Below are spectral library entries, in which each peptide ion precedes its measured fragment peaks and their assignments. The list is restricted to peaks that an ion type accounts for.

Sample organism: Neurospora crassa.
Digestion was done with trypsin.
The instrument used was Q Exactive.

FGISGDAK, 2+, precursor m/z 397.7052
120.081 (1000) immonium F
129.102 (606) y1-H2O
130.086 (239) y1-NH3
147.113 (371) y1
177.102 (85) a2
200.139 (49) y2-H2O
201.123 (63) y2-NH3
205.097 (80) b2
218.150 (280) y2
260.088 (108) int SGD
390.198 (55) y4
477.230 (215) y5
590.316 (49) y6
647.336 (145) y7
Confidence: 99%